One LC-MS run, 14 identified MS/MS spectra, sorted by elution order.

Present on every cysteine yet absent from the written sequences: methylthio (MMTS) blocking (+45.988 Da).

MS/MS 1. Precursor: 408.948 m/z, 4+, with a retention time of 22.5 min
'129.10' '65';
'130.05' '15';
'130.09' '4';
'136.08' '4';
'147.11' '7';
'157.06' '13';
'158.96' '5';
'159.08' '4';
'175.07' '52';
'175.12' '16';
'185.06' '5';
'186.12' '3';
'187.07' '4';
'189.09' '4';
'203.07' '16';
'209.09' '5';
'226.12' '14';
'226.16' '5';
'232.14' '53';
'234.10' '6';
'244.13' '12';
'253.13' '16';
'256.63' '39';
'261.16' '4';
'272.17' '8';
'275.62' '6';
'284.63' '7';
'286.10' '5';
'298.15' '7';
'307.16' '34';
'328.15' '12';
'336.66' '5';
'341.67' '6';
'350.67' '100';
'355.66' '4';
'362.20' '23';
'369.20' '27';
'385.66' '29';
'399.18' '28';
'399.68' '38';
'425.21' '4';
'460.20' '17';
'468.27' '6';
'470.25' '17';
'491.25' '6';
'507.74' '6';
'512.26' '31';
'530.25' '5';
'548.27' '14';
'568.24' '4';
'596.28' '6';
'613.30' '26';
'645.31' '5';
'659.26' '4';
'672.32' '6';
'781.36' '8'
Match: DKSEAPKEEAGETNK (confidence 90%)
Fragment ions:
129.10 → y1-H2O
362.20 → y3
460.20 → b4
226.12 → b2-H2O
548.27 → y5
244.13 → b2
147.11 → y1
507.74 → b9²⁺
491.25 → y4
530.25 → y5-H2O
261.16 → y2
130.09 → y1-NH3

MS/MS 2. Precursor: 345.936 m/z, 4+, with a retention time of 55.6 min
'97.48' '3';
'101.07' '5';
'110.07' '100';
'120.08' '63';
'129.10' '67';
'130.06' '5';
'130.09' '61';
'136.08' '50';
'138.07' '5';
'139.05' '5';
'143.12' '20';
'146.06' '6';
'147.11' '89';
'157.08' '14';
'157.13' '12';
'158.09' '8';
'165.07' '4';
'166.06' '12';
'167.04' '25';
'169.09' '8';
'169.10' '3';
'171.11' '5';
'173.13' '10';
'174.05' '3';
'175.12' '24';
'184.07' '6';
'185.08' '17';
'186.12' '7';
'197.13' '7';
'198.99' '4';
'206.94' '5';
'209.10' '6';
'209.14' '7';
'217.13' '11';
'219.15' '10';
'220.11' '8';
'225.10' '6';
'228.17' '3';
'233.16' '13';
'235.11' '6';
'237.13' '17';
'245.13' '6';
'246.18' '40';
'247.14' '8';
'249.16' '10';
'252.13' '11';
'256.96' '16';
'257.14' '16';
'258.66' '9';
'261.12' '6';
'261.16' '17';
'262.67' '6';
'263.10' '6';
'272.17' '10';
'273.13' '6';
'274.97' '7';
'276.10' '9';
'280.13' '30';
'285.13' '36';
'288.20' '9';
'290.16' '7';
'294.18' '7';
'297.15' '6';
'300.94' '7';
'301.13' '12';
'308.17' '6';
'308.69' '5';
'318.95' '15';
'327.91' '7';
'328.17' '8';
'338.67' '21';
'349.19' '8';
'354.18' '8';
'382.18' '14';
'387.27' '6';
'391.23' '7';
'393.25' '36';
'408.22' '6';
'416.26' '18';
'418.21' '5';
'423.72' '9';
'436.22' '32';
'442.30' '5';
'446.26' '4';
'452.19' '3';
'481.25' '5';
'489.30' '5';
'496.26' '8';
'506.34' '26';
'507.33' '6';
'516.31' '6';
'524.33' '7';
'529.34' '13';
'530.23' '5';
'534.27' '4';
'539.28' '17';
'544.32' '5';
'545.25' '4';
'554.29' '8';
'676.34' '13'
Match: KGSYVGIHSTGFK (confidence 98%)
Fragment ions:
110.07 → imm. H
147.11 → y1
129.10 → y1-H2O
120.08 → imm. F
130.09 → y1-NH3
136.08 → imm. Y
436.22 → b4
338.67 → y6²⁺
539.28 → y5
676.34 → y6
423.72 → y8²⁺
186.12 → b2
294.18 → y2
308.17 → int GIH
408.22 → a4
418.21 → b4-H2O
169.10 → b2-NH3

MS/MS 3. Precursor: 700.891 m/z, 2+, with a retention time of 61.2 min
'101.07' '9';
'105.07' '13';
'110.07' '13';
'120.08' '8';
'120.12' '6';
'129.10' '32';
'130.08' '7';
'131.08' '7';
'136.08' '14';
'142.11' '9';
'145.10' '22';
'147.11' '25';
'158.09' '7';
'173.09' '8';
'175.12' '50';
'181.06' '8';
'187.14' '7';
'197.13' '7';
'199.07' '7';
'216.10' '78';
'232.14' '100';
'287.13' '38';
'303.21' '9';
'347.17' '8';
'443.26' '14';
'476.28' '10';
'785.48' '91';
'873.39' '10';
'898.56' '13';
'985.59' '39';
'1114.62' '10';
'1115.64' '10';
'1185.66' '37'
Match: SQAESLPIVSNKK (confidence 99%)
Fragment ions:
785.48 → y7
216.10 → b2
985.59 → y9
287.13 → b3
1185.66 → y11
129.10 → y1-H2O
147.11 → y1
898.56 → y8
476.28 → y4
101.07 → imm. Q
199.07 → b2-NH3
130.08 → y1-NH3

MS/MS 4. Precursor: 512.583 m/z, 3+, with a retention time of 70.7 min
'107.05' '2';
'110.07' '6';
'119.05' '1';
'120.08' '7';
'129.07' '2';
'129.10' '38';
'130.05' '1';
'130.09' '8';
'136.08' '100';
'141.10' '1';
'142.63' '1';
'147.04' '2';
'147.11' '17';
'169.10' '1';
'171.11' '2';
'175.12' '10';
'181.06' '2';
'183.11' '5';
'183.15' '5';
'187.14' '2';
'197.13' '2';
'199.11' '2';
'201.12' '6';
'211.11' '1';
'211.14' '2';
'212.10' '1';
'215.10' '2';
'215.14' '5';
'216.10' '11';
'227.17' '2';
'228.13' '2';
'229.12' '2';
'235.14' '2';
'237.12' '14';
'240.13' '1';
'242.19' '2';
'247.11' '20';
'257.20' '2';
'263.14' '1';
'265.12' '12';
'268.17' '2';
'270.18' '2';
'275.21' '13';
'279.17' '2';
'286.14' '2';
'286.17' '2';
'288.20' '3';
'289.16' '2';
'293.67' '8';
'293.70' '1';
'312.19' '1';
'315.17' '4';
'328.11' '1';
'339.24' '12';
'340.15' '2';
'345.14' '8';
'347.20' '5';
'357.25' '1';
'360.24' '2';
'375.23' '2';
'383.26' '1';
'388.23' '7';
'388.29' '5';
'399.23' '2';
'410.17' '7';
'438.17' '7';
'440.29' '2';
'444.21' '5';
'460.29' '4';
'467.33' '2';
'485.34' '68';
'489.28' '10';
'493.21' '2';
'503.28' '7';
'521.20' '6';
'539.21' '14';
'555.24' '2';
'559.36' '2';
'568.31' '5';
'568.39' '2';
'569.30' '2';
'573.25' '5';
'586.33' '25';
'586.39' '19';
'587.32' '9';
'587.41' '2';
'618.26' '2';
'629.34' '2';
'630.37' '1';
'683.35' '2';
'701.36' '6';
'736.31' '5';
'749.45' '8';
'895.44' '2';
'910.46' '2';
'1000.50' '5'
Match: SQEVEYVDPTVNR (confidence 99%)
Fragment ions:
136.08 → imm. Y
586.33 → y5
216.10 → b2
175.12 → y1
489.28 → y4
293.67 → y5²⁺
345.14 → b3
388.23 → y3
701.36 → y6
573.25 → b5
568.31 → y5-H2O
444.21 → b4
736.31 → b6
555.24 → b5-H2O
569.30 → y5-NH3
289.16 → y2
683.35 → y6-H2O
328.11 → b3-NH3

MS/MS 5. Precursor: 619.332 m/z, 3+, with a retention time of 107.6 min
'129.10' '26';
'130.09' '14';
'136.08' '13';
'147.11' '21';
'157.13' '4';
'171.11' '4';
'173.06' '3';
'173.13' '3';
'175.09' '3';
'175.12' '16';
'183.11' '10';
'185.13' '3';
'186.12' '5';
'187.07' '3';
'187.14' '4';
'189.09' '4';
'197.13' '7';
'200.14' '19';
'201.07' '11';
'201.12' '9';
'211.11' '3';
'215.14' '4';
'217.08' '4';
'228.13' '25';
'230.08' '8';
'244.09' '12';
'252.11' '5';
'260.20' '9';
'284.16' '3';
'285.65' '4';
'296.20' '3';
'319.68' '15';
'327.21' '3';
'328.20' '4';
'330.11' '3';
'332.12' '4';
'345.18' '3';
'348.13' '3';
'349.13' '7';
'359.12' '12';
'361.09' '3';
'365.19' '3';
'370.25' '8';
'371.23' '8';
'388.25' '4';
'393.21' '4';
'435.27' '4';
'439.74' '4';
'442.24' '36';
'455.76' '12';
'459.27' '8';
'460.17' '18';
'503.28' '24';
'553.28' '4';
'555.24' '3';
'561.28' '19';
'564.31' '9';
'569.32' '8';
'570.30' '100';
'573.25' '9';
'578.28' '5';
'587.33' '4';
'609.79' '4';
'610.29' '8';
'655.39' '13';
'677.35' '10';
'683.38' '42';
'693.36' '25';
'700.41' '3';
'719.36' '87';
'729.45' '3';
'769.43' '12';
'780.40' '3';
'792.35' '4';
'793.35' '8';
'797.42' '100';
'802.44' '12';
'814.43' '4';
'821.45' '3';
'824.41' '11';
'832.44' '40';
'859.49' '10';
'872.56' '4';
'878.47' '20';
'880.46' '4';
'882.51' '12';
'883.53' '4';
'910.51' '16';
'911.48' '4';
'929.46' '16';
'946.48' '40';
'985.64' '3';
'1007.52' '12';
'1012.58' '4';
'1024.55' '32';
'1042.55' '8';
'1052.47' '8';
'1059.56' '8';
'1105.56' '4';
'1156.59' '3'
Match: ARVDQLNLNLTDDQIK (confidence 99%)
Fragment ions:
570.30 → b5
797.42 → b7
719.36 → y6
683.38 → b6
832.44 → y7
946.48 → y8
442.24 → b4
1024.55 → b9
129.10 → y1-H2O
228.13 → int LN
503.28 → y4
147.11 → y1
200.14 → int LN-CO
460.17 → int TDDQ
929.46 → y8-NH3
910.51 → b8
130.09 → y1-NH3
655.39 → a6
769.43 → a7
455.76 → b8²⁺
882.51 → a8
244.09 → int DQ
1007.52 → b9-NH3
359.12 → int DDQ
260.20 → y2
1059.56 → y9
370.25 → y3-H2O
371.23 → y3-NH3
569.32 → b10²⁺
197.13 → int LT-H2O
388.25 → y3
285.65 → b5²⁺
814.43 → y7-H2O
215.14 → int LT
217.08 → int TD
187.14 → int LT-CO
189.09 → int TD-CO
780.40 → b7-NH3
1156.59 → y10-NH3
327.21 → b3

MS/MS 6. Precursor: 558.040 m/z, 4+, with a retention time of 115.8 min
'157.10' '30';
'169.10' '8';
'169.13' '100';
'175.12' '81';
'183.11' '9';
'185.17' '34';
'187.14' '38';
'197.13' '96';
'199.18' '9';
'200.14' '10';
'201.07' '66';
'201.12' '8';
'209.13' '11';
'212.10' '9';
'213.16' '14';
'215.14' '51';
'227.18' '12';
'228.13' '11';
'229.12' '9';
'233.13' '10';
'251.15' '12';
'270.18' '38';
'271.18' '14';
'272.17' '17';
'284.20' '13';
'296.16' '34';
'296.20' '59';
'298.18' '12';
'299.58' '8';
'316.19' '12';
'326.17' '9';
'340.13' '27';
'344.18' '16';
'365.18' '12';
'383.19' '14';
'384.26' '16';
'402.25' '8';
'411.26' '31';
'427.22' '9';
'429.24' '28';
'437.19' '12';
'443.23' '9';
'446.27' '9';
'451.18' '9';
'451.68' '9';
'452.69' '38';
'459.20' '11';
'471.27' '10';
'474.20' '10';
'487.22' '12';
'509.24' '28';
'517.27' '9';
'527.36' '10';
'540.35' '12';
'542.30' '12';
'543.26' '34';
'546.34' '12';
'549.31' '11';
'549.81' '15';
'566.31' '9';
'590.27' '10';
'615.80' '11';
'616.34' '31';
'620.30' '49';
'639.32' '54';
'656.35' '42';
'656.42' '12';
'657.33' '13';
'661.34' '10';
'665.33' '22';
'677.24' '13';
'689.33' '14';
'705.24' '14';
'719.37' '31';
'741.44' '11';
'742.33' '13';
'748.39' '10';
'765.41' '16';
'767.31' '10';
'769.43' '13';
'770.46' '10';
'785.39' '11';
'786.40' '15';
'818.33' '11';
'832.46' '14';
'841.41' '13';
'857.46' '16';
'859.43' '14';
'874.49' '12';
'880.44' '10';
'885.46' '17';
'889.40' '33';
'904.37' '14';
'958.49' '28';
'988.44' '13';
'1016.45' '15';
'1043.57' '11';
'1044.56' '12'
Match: RLNSANLMVVNHDAQFFPR (confidence 99%)
Fragment ions:
175.12 → y1
639.32 → b6-NH3
656.35 → b6
665.33 → y11²⁺
272.17 → y2
765.41 → y6
549.81 → b10²⁺
769.43 → b7
542.30 → b5
615.80 → y10²⁺
741.44 → a7
880.44 → y7
471.27 → b4
566.31 → y4

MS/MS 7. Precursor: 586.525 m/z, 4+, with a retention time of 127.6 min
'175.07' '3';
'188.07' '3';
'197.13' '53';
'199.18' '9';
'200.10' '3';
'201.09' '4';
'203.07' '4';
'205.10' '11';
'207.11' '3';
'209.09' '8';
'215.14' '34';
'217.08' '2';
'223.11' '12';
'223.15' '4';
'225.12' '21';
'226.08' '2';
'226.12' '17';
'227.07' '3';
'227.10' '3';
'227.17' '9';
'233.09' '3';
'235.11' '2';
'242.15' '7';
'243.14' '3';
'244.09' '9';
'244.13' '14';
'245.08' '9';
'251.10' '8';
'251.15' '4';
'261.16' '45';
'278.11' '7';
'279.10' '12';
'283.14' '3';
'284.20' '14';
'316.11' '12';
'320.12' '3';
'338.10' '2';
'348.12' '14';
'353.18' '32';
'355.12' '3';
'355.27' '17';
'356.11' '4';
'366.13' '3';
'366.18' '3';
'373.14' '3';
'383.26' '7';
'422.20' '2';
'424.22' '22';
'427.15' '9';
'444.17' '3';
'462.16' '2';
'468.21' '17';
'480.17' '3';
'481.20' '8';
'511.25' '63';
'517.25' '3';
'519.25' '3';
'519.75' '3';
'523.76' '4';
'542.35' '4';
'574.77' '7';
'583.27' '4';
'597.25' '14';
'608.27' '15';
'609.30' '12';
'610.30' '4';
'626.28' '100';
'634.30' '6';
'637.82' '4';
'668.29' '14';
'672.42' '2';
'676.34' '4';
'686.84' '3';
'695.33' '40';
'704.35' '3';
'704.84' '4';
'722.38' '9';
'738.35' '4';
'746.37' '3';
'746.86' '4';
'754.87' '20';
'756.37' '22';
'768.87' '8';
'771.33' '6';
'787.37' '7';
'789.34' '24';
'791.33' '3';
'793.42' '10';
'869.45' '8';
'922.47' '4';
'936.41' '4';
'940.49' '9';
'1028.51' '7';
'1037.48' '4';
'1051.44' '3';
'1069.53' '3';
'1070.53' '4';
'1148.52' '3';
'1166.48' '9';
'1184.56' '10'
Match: ELQDEAIKHIDDFYDSYNK (confidence 90%)
Fragment ions:
626.28 → y5
511.25 → y4
261.16 → y2
695.33 → b12-H2O²⁺
215.14 → a2
353.18 → b3-H2O
789.34 → y6
424.22 → y3
225.12 → b2-H2O
468.21 → b4-H2O
608.27 → y5-H2O
668.29 → b6-H2O
244.13 → y2-NH3
597.25 → b5-H2O
316.11 → int DEA
223.11 → int SY-CO
279.10 → int YD
244.09 → int QD
245.08 → int DE
251.10 → int SY
768.87 → b13-H2O²⁺
481.20 → int HIDD
278.11 → int YN
242.15 → int LQ
771.33 → y6-H2O
203.07 → int DS
251.15 → int HI
201.09 → int EA
223.15 → int HI-CO
637.82 → b11-H2O²⁺
523.76 → b9-H2O²⁺
936.41 → y7
366.13 → int YDS
480.17 → int DSYN
233.09 → int SY-H2O
175.07 → int DS-CO
373.14 → int QDE
444.17 → int QDEA
355.12 → int QDE-H2O
366.18 → int HID
227.07 → int DE-H2O
217.08 → int DE-CO

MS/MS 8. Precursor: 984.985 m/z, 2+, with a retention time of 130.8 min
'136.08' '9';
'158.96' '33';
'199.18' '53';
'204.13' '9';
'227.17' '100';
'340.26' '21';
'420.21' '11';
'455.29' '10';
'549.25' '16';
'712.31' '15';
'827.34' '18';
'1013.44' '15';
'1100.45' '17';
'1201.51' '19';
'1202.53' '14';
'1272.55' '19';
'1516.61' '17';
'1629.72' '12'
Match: ILILDEATSSVDYETDGK (confidence 99%)
Fragment ions:
227.17 → b2
199.18 → a2
340.26 → b3
1201.51 → y11
1272.55 → y12
827.34 → y7
1516.61 → y14
1100.45 → y10
549.25 → y5
712.31 → y6
1013.44 → y9
1629.72 → y15
420.21 → y4
136.08 → imm. Y
204.13 → y2

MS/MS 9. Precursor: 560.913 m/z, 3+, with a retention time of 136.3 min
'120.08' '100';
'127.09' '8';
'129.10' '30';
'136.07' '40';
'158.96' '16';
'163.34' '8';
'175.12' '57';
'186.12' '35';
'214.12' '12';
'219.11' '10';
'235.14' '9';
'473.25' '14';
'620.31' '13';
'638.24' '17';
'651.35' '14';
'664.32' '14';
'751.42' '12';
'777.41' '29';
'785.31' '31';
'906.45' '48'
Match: RTNTFFEFCNAER (confidence 90%)
Fragment ions:
120.08 → imm. F
175.12 → y1
785.31 → y6
638.24 → y5
473.25 → b4
620.31 → b5

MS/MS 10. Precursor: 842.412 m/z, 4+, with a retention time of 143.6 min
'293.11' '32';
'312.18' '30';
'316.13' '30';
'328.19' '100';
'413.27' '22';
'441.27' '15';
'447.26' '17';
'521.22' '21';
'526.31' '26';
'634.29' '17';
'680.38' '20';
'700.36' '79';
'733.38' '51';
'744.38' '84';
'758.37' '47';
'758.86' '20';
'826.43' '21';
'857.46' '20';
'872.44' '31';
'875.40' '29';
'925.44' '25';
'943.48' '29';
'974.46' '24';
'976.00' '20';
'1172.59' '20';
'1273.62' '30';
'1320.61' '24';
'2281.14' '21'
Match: VLDIYEIENSSGVVVSM(ox)GGQTSNNIAM(ox)TLHR (confidence 90%)
Fragment ions:
328.19 → b3
744.38 → y6
733.38 → b6
758.37 → y14²⁺
293.11 → int YE
1273.62 → y11
312.18 → y2
875.40 → y16²⁺
526.31 → y4
1320.61 → b12
974.46 → y18²⁺
413.27 → a4
521.22 → int DIYE
680.38 → y6-CH4SO
857.46 → y7
1172.59 → y10
441.27 → b4

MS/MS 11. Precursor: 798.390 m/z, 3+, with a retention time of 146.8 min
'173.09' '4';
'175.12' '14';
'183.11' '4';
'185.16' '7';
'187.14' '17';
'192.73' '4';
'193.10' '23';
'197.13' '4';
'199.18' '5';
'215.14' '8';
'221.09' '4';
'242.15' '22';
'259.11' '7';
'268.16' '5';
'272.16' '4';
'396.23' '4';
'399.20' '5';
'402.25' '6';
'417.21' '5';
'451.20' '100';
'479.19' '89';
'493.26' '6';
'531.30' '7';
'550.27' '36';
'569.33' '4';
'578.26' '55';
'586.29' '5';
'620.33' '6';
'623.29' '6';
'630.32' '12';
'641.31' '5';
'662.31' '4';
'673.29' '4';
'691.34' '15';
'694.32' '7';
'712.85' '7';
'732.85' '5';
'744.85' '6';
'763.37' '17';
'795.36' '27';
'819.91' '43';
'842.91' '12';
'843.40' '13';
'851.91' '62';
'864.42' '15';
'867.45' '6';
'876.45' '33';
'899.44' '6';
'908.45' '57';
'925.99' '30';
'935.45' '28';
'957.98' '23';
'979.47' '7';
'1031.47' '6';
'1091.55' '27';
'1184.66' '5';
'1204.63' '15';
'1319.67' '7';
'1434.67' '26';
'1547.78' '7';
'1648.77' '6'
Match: (pyro)-QFGYVILTTSAGIM(ox)DHEEARR (confidence 99%)
Fragment ions:
451.20 → a4
479.19 → b4
851.91 → y15²⁺
908.45 → y16²⁺
578.26 → b5
819.91 → y15-CH4SO²⁺
550.27 → a5
876.45 → y16-CH4SO²⁺
795.36 → y14²⁺
957.98 → y17²⁺
193.10 → int GY-CO
242.15 → int AGI
763.37 → y14-CH4SO²⁺
187.14 → int LT-CO
691.34 → b6
175.12 → y1
843.40 → y15-NH3²⁺
842.91 → y15-H2O²⁺
215.14 → int LT
694.32 → y12²⁺
712.85 → y13-CH4SO²⁺
531.30 → y4
259.11 → b2
899.44 → y16-H2O²⁺
744.85 → y13²⁺
402.25 → y3
399.20 → y6²⁺
197.13 → int LT-H2O
221.09 → int GY

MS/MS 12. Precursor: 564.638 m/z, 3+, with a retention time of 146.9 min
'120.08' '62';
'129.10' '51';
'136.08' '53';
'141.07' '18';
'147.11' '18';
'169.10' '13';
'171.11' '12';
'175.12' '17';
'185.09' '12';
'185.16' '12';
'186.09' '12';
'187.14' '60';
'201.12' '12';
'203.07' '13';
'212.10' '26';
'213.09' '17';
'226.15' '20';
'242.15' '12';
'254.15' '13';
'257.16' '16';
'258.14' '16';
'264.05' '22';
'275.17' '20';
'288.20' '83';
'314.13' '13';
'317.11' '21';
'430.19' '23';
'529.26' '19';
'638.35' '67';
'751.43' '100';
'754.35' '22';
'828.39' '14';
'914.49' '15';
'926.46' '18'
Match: DSNLVGQNIISYLQK (confidence 99%)
Fragment ions:
751.43 → y6
638.35 → y5
136.08 → imm. Y
129.10 → y1-H2O
430.19 → b4
317.11 → b3
275.17 → y2
529.26 → b5
147.11 → y1
258.14 → y2-NH3
257.16 → y2-H2O
828.39 → b8
203.07 → b2

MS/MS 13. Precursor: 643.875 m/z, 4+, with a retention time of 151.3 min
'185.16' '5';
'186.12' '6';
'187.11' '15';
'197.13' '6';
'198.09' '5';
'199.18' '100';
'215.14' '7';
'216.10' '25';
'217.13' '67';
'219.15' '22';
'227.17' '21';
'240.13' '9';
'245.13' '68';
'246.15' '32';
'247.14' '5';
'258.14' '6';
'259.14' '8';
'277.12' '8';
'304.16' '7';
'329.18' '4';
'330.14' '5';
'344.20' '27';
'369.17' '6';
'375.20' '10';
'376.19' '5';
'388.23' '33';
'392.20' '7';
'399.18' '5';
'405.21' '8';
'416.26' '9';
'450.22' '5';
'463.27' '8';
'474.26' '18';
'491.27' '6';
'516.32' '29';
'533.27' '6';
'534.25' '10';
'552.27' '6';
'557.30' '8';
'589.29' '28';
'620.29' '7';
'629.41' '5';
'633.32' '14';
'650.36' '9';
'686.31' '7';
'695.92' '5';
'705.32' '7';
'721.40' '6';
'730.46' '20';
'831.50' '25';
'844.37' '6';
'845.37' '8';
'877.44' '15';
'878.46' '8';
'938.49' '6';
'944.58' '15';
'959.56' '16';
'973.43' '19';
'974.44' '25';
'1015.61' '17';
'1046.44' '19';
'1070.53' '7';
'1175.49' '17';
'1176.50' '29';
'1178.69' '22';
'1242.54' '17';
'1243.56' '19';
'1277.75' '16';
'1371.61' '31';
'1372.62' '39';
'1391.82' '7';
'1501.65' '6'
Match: LLNTNVDGNIKIVYALTTIKGVGR (confidence 99%)
Fragment ions:
199.18 → a2
388.23 → y4
516.32 → y5
831.50 → y8
1178.69 → y11
227.17 → b2
730.46 → y7
1015.61 → y10
959.56 → y18²⁺
1277.75 → y12
944.58 → y9
416.26 → y8²⁺
695.92 → y13²⁺
629.41 → y6
330.14 → int NTN
329.18 → int LNT

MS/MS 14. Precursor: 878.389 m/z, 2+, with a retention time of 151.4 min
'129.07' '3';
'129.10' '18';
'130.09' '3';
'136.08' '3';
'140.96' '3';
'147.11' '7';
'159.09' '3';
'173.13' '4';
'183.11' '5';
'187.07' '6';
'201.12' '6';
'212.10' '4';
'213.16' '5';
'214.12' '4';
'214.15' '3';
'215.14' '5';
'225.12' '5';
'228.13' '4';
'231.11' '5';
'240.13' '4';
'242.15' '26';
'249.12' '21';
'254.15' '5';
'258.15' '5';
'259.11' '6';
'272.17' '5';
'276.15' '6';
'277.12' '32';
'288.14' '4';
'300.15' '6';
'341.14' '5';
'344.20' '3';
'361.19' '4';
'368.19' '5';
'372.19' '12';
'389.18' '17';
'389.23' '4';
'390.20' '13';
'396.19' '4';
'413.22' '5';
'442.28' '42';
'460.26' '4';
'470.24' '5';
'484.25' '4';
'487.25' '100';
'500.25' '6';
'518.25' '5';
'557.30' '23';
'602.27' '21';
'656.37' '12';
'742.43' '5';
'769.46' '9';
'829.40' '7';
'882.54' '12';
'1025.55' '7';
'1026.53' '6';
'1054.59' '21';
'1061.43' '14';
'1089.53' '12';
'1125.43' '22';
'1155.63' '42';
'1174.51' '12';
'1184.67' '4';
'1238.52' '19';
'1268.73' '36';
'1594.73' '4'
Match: EFLQLCM(ox)NIDPNEK (confidence 99%)
Fragment ions:
487.25 → y4
277.12 → b2
1125.43 → y9
249.12 → a2
602.27 → y5
1238.52 → y10
129.10 → y1-H2O
1061.43 → y9-CH4SO
390.20 → b3
1174.51 → y10-CH4SO
372.19 → b3-H2O
147.11 → y1
829.40 → y7
500.25 → b4-H2O
276.15 → y2
259.11 → b2-H2O
258.15 → y2-H2O
518.25 → b4
341.14 → int PNE
130.09 → y1-NH3
Likely co-fragmented peptide: VTMGVITGDILVDGIPR (2+), giving b2 201.12, y2 272.17, b4 389.18, y4 442.28, y5 557.30, y6 656.37, y7 769.46, y8 882.54, y10 1054.59, y11 1155.63

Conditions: The sample originates from Saccharomyces cerevisiae. Experimental condition: material: whole cell lysate, affinity pulldown eluate; medium: YPD; time: mid-exponential phase. The protein sample was treated with trypsin for digestion. Instrument: Q Exactive.